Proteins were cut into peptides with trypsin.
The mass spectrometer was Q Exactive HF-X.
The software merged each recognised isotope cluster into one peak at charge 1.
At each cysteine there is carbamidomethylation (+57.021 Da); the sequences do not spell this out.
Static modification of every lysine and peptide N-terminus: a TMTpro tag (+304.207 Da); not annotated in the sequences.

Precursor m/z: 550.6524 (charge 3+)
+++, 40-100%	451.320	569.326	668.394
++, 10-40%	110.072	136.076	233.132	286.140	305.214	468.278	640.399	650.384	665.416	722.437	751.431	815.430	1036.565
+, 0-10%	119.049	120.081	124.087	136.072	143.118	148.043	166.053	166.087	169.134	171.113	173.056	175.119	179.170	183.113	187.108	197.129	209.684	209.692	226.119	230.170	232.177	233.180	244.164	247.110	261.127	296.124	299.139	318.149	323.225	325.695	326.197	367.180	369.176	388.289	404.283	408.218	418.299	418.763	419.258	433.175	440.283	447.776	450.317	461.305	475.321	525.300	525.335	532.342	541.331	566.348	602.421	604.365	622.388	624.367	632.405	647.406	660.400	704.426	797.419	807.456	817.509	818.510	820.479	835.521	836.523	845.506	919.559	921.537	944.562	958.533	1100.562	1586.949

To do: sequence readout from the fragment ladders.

At charge 3+, a precursor m/z of 550.6524 gives a neutral mass of 1648.935 Da.

With water plus a proton (19.018) as the starting point, the y ladder from the C-terminus reads:
y1 451.320: +432.302 = K(+304.21)
y3 665.416: +214.096 = perhaps D + V (order unknown)
y4 722.437: +57.021 = G
y5 835.521: +113.084 = L/I
Last y ion to whole peptide (MH+): 814.42 = a gap, not read here

Reading from the N-terminal end, the b series starts at a proton (1.007):
b1 468.278: +467.271 = Y with the terminal +304.21
b2 569.326: +101.048 = T
b3 668.394: +99.068 = V
b4 815.430: +147.036 = M(+15.99)
b ion 1100.562: +285.132 = perhaps E + R, or V + W (order unknown)
What is left from the last b ion to MH+ less water: 531.37 = perhaps K(+304.21) + V (order unknown)

Given the precursor mass, the b ion at 1100.562 and the y ion at 665.416 break bonds that are 115.03 apart: D
Given the precursor mass, the b ion at 1100.562 and the y ion at 451.320 break bonds that are 99.07 apart: V

Answer: the peptide is YTVM(ox)LGDVK, with calculated mass 1648.936 Da. The ladders do not distinguish L from I.

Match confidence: 99%
Peak annotations: 136.076 is immonium Y, 143.118 is int. LG-CO, 171.113 is int. LG, 173.056 is int. GD, 233.132 is int. M(ox)L-CO, 247.110 is int. VM(ox), 261.127 is int. M(ox)L, 286.140 is int. LGD, 305.214 is intact tag, 318.149 is int. M(ox)LG, 433.175 is int. M(ox)LGD, 440.283 is a1+, 451.320 is y1+, 468.278 is b1+, 541.331 is a2+, 569.326 is b2+, 640.399 is a3+, 647.406 is y3-H2O+, 650.384 is b3-H2O+, 665.416 is y3+, 668.394 is b3+, 704.426 is y4-H2O+, 722.437 is y4+, 751.431 is b4-CH4SO+, 797.419 is b4-H2O+, 815.430 is b4+, 817.509 is y5-H2O+, 835.521 is y5+, 921.537 is b6-CH4SO+, 1036.565 is b7-CH4SO+, 1100.562 is b7+